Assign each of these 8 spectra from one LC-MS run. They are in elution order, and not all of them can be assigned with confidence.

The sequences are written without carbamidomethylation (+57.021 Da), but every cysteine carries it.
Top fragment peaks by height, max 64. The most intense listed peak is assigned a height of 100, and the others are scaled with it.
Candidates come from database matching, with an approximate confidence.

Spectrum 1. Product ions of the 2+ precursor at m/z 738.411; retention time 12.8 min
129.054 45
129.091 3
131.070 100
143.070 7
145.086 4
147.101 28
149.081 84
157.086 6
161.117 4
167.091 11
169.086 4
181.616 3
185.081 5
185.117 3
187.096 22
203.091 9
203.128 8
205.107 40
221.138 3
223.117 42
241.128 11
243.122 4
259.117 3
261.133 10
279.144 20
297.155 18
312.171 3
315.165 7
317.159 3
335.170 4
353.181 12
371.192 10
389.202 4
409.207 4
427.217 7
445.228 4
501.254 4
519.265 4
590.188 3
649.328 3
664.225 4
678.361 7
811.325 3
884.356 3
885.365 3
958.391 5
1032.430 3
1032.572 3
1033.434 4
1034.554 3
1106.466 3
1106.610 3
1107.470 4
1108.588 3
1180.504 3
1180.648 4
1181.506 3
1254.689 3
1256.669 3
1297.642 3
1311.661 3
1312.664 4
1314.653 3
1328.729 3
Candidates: unidentified

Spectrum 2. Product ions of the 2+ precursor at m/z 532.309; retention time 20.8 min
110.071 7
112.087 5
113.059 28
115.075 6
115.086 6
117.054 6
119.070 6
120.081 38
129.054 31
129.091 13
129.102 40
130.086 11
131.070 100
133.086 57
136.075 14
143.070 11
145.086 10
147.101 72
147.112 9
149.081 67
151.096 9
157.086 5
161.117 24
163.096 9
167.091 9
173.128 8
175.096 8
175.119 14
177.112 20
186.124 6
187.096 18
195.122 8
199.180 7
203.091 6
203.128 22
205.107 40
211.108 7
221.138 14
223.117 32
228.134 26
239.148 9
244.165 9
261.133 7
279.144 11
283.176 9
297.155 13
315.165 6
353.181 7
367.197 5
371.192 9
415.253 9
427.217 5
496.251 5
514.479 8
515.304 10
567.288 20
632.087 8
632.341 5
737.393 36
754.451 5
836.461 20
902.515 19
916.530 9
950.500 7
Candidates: unidentified

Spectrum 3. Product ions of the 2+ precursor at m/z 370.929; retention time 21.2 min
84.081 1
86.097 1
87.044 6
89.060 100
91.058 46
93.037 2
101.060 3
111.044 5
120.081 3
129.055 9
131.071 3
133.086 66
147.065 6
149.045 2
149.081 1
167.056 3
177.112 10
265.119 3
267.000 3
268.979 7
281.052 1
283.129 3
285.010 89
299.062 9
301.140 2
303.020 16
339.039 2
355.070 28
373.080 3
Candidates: no peptide assigned

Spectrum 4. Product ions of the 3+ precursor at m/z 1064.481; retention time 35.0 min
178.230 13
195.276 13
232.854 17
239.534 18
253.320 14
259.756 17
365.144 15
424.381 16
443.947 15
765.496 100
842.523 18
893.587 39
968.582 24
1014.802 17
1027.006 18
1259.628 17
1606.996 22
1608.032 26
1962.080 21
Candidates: none found

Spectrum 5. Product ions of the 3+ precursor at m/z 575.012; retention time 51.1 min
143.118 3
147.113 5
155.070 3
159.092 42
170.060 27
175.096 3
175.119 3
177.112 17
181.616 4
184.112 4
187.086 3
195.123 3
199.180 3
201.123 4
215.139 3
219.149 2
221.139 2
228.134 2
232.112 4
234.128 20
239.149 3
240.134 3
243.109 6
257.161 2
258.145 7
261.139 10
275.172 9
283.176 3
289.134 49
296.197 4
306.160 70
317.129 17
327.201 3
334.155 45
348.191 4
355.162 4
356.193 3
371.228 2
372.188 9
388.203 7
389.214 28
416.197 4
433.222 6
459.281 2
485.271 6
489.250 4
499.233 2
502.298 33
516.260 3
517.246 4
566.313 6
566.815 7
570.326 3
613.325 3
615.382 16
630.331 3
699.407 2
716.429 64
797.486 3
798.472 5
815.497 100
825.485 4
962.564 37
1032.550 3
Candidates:
1. LTIGSK[+42.0106]RPVNLAVANK (prob. 35%)
What each peak is:
143.118 3 imm. K(ac)
147.113 5 y1
155.070 3 ?
159.092 42 ?
170.060 27 ?
175.096 3 ?
175.119 3 ?
177.112 17 ?
181.616 4 ?
184.112 4 ?
187.086 3 ?
195.123 3 ?
199.180 3 ?
201.123 4 ?
215.139 3 b2
219.149 2 ?
221.139 2 ?
228.134 2 ?
232.112 4 ?
234.128 20 ?
239.149 3 ?
240.134 3 ?
243.109 6 ?
257.161 2 ?
258.145 7 ?
261.139 10 ?
275.172 9 ?
283.176 3 ?
289.134 49 ?
296.197 4 ?
306.160 70 ?
317.129 17 ?
327.201 3 ?
334.155 45 ?
348.191 4 ?
355.162 4 ?
356.193 3 ?
371.228 2 ?
372.188 9 ?
388.203 7 ?
389.214 28 ?
416.197 4 ?
433.222 6 ?
459.281 2 ?
485.271 6 y5-NH3
489.250 4 ?
499.233 2 ?
502.298 33 y5
516.260 3 ?
517.246 4 ?
566.313 6 ?
566.815 7 ?
570.326 3 ?
613.325 3 ?
615.382 16 y6
630.331 3 ?
699.407 2 ?
716.429 64 ?
797.486 3 ?
798.472 5 ?
815.497 100 ?
825.485 4 ?
962.564 37 ?
1032.550 3 ?
Probable second peptide in the scan: WFVTILNQK (2+, m/z 574.83): y2 275.172, b2 334.155, y3 389.214, b3 433.222, y6 716.429, y7 815.497, y8 962.564

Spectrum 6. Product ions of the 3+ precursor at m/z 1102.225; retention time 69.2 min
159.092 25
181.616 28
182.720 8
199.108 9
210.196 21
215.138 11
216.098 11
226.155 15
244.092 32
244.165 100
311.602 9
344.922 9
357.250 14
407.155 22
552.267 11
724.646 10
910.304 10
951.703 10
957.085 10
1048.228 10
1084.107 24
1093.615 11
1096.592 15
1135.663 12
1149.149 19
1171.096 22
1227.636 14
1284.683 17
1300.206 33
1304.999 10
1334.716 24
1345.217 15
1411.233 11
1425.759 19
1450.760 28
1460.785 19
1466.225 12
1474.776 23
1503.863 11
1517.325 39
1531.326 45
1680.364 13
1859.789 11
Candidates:
1. NEYTETIIAKCIDFYIAQRVEFIENPK (prob. 60%)
What each peak is:
159.092 25 ?
181.616 28 ?
182.720 8 ?
199.108 9 ?
210.196 21 ?
215.138 11 ?
216.098 11 a2
226.155 15 y2-H2O
244.092 32 b2
244.165 100 y2
311.602 9 ?
344.922 9 ?
357.250 14 ?
407.155 22 b3
552.267 11 ?
724.646 10 ?
910.304 10 ?
951.703 10 ?
957.085 10 ?
1048.228 10 ?
1084.107 24 ?
1093.615 11 ?
1096.592 15 ?
1135.663 12 ?
1149.149 19 ?
1171.096 22 y19++
1227.636 14 y20++
1284.683 17 ?
1300.206 33 ?
1304.999 10 ?
1334.716 24 y22++
1345.217 15 ?
1411.233 11 ?
1425.759 19 y12-H2O
1450.760 28 ?
1460.785 19 ?
1466.225 12 ?
1474.776 23 ?
1503.863 11 ?
1517.325 39 ?
1531.326 45 ?
1680.364 13 ?
1859.789 11 ?

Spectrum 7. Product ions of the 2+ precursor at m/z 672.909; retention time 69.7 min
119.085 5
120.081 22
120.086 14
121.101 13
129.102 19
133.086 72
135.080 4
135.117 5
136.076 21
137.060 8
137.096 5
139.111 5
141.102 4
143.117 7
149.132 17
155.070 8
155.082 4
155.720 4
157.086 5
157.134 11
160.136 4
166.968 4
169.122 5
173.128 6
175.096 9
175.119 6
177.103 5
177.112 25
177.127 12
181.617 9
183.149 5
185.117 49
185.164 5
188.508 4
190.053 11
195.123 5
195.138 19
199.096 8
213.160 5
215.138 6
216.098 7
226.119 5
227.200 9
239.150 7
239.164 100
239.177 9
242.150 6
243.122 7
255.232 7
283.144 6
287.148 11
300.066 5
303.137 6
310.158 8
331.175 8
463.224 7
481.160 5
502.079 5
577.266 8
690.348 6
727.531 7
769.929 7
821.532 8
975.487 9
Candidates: unknown

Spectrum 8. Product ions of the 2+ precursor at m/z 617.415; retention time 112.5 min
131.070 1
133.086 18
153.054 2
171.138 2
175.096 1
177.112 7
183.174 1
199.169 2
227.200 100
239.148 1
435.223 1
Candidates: unknown

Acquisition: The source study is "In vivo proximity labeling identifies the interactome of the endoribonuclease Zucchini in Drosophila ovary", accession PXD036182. The sample material stems from Drosophila melanogaster. Conditions of this sample: material: ovary; extract: streptavidin-enriched biotinylated peptides. The enzyme used for digestion was trypsin. The instrument was Orbitrap Eclipse, and the fragmentation method was HCD.